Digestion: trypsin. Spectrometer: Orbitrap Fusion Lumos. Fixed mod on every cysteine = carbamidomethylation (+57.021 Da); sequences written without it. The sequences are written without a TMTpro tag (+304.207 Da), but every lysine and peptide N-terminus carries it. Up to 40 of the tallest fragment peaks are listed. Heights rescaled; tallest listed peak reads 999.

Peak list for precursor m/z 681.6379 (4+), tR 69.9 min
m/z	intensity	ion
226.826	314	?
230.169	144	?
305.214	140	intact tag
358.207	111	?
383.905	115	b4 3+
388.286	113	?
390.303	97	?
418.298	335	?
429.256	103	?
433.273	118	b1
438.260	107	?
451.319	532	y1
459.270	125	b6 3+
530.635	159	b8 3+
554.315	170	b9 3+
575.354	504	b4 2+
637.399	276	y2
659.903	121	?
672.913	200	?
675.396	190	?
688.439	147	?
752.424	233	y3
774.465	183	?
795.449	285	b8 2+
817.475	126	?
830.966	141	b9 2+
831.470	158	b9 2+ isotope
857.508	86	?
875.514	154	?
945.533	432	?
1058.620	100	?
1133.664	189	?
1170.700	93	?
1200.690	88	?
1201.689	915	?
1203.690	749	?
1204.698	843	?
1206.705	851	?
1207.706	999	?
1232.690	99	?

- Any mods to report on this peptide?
  Nope.

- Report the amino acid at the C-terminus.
  K, that is, lysine.

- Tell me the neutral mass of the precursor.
  2722.522 Da; that is (m/z − 1.00728) times 4.

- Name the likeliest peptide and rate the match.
  QHFKPEVDAPTLDWK
Estimated confidence: 99%
Another precursor seems to contribute: IQEVTISLR, charge 2, m/z 681.92; its peaks: b3 675.396, b4 774.465, y7 817.475, b5 875.514, y8 945.533